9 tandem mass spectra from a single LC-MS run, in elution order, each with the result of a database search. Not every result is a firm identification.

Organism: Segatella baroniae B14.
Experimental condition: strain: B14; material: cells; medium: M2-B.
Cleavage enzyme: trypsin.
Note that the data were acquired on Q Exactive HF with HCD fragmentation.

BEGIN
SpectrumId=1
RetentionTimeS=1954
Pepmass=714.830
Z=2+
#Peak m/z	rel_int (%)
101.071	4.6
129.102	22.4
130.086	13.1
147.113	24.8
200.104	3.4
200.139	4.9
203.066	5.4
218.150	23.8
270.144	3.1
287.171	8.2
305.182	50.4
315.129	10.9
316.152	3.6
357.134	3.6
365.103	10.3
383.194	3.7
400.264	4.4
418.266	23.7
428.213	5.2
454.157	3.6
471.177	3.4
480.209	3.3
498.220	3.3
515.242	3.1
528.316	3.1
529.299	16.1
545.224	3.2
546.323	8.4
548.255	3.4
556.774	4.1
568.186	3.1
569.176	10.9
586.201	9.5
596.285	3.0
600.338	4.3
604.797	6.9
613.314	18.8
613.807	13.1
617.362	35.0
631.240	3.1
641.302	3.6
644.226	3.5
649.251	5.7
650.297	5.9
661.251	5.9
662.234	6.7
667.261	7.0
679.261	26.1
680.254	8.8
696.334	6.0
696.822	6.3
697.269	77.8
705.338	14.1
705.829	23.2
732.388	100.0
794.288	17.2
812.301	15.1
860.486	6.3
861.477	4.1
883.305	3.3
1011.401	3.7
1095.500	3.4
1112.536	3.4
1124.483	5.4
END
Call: SDLNDKDAQLSAK and an aluminium ion in place of three protons (+23.958 Da), position not fixed by the fragments
Confidence: fairly confident
Organism: Segatella baroniae
Ions assigned: {"Q immonium": 101.071, "y1-H2O": 129.102, "y1-NH3": 130.086, "y1": 147.113, "int. AQ": 200.104, "y2-H2O": 200.139, "b2": 203.066, "y2": 218.150, "y3-H2O": 287.171, "y3": 305.182, "int. DAQ": 315.129, "b3": 316.152, "y4": 418.266, "int. DAQL": 428.213, "y5-H2O": 528.316, "y5-NH3": 529.299, "y5": 546.323, "y10-H2O++": 548.255, "b5": 569.176, "y6-NH3": 600.338, "y11-H2O++": 604.797, "y11++": 613.807, "y6": 617.362, "b6-H2O": 679.261, "b6-NH3": 680.254, "b6": 697.269, "precursor-H2O++": 705.829, "y7": 732.388, "b7-H2O": 794.288, "b7": 812.301, "y8": 860.486, "b9": 1011.401, "y10-H2O": 1095.500, "b10": 1124.483}

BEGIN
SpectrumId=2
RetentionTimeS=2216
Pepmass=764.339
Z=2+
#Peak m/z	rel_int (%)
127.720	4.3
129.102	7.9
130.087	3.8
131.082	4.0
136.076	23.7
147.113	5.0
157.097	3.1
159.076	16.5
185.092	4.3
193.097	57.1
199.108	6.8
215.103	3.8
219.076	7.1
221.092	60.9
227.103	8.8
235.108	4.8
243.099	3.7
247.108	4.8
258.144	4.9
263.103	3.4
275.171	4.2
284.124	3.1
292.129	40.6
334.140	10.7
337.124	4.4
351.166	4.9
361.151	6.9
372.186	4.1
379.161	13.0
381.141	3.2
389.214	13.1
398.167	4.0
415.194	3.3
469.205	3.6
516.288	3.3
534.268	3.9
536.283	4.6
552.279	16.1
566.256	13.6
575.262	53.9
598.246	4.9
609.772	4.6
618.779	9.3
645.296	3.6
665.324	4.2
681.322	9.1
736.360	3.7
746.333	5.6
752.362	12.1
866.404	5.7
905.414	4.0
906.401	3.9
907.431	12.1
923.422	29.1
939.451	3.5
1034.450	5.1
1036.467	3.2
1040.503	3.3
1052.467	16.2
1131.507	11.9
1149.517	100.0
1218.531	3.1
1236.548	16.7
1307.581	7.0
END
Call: unassigned

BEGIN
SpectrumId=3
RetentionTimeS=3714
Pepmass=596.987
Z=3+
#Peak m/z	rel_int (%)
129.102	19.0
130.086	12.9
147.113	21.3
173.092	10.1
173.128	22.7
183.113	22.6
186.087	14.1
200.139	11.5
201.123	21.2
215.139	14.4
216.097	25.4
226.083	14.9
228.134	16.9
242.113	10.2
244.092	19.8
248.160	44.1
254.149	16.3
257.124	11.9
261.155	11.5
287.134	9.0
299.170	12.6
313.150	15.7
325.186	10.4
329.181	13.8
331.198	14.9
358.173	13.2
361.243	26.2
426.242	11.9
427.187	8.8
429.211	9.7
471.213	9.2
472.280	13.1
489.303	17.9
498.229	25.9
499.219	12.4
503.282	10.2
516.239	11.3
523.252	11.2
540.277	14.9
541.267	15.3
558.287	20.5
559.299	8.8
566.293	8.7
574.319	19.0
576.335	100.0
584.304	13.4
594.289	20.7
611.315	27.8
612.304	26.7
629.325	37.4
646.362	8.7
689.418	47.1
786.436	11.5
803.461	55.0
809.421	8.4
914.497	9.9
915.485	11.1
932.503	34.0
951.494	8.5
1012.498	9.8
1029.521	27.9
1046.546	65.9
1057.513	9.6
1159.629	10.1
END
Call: LSATANALNENLSQITK as its M+1 isotope
Confidence: confident
Molecular formula: C75H130N22O28; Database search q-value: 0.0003; Organism: Segatella baroniae
Ions assigned: {"y1-H2O": 129.102, "y1-NH3": 130.086, "y1": 147.113, "int. AT": 173.092, "a2": 173.128, "b2-H2O": 183.113, "int. AN": 186.087, "int. LN-CO": 200.139, "b2": 201.123, "int. IT": 215.139, "int. SQ": 216.097, "int. NE-H2O": 226.083, "int. LN": 228.134, "int. NE": 244.092, "y2": 248.160, "b3-H2O": 254.149, "int. ANA": 257.124, "int. TAN": 287.134, "int. NAL": 299.170, "int. LSQ": 329.181, "int. ATAN": 358.173, "y3": 361.243, "y4-NH3": 472.280, "y4": 489.303, "b6-H2O": 540.277, "b6-NH3": 541.267, "b6": 558.287, "y5": 576.335, "b7-H2O": 611.315, "b7": 629.325, "y6": 689.418, "y7-NH3": 786.436, "y7": 803.461, "y8-H2O": 914.497, "y8-NH3": 915.485, "y8": 932.503, "y9-NH3": 1029.521, "y9": 1046.546, "y10": 1159.629}

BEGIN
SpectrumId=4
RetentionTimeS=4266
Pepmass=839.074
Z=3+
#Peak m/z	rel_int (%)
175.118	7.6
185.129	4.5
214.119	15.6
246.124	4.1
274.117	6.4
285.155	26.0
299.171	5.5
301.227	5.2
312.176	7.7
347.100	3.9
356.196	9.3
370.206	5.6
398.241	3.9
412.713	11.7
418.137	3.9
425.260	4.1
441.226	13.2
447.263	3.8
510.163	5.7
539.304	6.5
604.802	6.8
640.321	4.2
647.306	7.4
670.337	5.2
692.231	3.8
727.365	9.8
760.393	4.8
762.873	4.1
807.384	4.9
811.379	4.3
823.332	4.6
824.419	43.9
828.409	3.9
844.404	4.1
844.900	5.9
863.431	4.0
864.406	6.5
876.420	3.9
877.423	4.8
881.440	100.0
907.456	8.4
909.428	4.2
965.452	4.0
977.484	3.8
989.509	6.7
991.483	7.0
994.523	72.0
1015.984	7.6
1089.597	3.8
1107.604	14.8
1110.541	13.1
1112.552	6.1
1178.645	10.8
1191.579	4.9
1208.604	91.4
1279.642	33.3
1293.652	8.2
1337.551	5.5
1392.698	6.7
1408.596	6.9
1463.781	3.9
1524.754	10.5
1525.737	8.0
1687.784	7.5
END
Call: AIGNETLEYGC(pam)DAILGPGMNLHR
Confidence: leaning
Ions assigned: {"y1": 175.118, "b2": 185.129, "int. IGN": 285.155, "y2": 312.176, "int. GC(pam)D": 347.100, "b4": 356.196, "y7++": 412.713, "int. GC(pam)DA": 418.137, "y3": 425.260, "y8++": 441.226, "int. YGC(pam)D": 510.163, "y4": 539.304, "y5": 670.337, "y6": 727.365, "y14++": 762.873, "y7-NH3": 807.384, "b8-NH3": 811.379, "y7": 824.419, "b8": 828.409, "y15++": 844.404, "y15++ M+1": 844.900, "y8-NH3": 864.406, "y8": 881.440, "y17++": 965.452, "y9-NH3": 977.484, "b9": 991.483, "y9": 994.523, "y18++": 1015.984, "y10": 1107.604, "y11": 1178.645, "y12": 1293.652, "b12": 1337.551, "b13": 1408.596, "y14": 1524.754, "y15": 1687.784}

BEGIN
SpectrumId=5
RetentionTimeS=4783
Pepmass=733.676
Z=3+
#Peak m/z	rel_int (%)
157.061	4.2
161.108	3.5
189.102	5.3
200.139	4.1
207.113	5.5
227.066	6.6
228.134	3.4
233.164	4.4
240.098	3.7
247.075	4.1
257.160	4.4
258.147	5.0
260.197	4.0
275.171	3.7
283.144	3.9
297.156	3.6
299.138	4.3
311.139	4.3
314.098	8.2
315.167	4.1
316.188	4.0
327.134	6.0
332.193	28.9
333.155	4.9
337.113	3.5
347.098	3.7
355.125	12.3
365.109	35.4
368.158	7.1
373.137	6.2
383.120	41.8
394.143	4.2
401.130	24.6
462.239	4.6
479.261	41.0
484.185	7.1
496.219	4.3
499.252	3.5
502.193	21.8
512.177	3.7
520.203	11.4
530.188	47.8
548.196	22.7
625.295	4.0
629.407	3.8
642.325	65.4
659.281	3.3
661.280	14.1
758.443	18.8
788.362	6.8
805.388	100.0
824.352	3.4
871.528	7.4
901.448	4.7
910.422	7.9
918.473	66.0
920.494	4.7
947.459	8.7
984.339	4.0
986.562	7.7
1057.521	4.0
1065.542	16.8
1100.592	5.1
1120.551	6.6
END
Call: MDFAQM(ox)DELNDIEQQLIK as its M+2 isotope
Confidence: fairly confident
Molecular formula: C93H149N23O34S2; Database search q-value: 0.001; Organism: Segatella baroniae
Ions assigned: {"b2": 247.075, "y2": 260.197, "b3": 394.143, "y5": 629.407, "y6": 758.443, "y7": 871.528, "b8": 984.339, "y8": 986.562, "y9": 1100.592}

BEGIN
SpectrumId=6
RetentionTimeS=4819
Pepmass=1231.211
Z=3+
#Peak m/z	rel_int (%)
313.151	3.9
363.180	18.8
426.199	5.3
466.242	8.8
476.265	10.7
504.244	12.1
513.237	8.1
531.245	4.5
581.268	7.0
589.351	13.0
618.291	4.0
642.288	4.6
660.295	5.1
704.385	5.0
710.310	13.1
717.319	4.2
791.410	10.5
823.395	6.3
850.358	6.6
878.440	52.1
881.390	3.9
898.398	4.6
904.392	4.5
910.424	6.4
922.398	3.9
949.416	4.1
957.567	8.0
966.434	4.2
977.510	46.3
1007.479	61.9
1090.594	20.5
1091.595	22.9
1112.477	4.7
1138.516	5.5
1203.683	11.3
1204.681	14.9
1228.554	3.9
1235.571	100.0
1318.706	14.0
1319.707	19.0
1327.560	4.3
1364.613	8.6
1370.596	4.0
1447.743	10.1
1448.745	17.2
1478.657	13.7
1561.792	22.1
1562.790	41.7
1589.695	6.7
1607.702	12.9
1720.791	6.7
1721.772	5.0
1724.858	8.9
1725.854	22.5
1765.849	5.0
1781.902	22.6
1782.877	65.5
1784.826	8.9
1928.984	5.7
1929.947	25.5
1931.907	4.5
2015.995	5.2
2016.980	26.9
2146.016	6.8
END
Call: EM(ox)TPNTTFYNQYVSNYLENEPMPSIEDQYR as its M+2 isotope
Confidence: leaning
Ions assigned: {"int. TPN": 313.151, "y3": 466.242, "y8++": 504.244, "int. TTFY": 513.237, "y4": 581.268, "y10++": 618.291, "y5": 710.310, "y6": 823.395, "y7": 910.424, "y8": 1007.479, "y9": 1138.516, "y10": 1235.571, "y11": 1364.613, "y12": 1478.657, "y13-H2O": 1589.695, "y13": 1607.702, "y14": 1720.791}

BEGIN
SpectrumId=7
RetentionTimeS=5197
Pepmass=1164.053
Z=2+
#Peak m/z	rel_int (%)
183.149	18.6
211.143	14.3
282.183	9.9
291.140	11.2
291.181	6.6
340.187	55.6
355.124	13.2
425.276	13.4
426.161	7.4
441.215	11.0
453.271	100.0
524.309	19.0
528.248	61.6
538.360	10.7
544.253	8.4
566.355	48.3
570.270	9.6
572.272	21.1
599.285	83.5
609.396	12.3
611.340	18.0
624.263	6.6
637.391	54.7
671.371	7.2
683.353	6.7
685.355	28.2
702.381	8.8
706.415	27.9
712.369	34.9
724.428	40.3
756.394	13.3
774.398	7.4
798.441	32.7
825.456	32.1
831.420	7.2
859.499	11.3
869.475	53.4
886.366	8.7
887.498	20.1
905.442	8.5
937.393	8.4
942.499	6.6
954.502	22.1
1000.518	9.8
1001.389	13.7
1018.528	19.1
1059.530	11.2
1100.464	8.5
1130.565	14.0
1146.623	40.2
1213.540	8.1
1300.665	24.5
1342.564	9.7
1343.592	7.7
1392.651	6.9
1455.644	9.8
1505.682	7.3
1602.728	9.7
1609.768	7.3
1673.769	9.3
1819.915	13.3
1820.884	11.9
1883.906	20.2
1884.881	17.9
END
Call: QGDAAPIAFIELVDFDENM(ox)SK as its M+1 isotope
Confidence: fairly confident
Molecular formula: C102H156N24O36S; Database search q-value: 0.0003; Organism: Segatella baroniae
Ions assigned: {"b4-NH3": 355.124, "b5-NH3": 426.161, "y5": 624.263, "y7": 886.366, "y8-CH4SO": 937.393, "y8": 1001.389, "y9": 1100.464, "y10": 1213.540, "y11": 1342.564, "y12": 1455.644, "y13": 1602.728, "y14-CH4SO": 1609.768, "y14": 1673.769, "y16-CH4SO": 1819.915, "y16": 1883.906}

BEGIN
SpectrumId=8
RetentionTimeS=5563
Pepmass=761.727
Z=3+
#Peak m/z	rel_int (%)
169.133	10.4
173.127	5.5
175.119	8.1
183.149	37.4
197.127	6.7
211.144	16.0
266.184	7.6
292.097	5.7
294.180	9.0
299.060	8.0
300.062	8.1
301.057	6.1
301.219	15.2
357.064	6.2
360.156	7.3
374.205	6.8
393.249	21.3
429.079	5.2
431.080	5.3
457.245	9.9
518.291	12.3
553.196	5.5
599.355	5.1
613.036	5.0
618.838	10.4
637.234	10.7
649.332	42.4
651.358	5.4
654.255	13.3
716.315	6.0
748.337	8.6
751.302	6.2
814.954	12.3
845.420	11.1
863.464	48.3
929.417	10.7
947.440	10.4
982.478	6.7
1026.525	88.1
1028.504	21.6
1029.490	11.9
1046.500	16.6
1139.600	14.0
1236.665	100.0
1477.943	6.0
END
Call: GSM(ox)FNTPPVVPIYTLMETLR as its M+1 isotope
Confidence: confident
Molecular formula: C103H164N24O30S2; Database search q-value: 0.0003; Organism: Segatella baroniae
Ions assigned: {"int. PV-CO": 169.133, "y1": 175.119, "int. PI-CO": 183.149, "int. PV": 197.127, "int. PI": 211.144, "b3": 292.097, "int. PPV": 294.180, "int. PIY": 374.205, "int. PPVV": 393.249, "y4": 518.291, "y10++": 618.838, "b6-NH3": 637.234, "y5": 649.332, "b6": 654.255, "b7": 751.302, "y14++": 814.954, "y7": 863.464, "b9-H2O": 929.417, "b9": 947.440, "y8": 1026.525, "b10-H2O": 1028.504, "b10-NH3": 1029.490, "b10": 1046.500, "y9": 1139.600, "y10": 1236.665}

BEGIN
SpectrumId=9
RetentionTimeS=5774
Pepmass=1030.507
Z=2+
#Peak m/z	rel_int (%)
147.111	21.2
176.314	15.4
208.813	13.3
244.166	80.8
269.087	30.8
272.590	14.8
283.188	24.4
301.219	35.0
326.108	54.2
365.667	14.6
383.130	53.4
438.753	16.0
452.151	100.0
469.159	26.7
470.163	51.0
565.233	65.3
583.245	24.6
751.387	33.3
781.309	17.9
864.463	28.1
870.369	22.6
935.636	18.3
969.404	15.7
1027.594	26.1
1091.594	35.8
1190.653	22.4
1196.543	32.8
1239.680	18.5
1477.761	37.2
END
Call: N(-nh3)NGGGSLSEAVNIINM(ox)FVPK
Confidence: doubtful
Not ruled out: NN(-nh3)GGGSLSEAVNIINM(ox)FVPK (doubtful)
Ions assigned for the first candidate: {"y1": 147.111, "y2": 244.166, "b3": 269.087, "b4": 326.108, "b5": 383.130, "b6-H2O": 452.151, "b6": 470.163, "b7-H2O": 565.233, "b7": 583.245, "y6": 751.387, "b9-H2O": 781.309, "y7": 864.463, "b10": 870.369, "y9-CH4SO": 1027.594, "y9": 1091.594, "y10": 1190.653, "b13": 1196.543, "y13": 1477.761}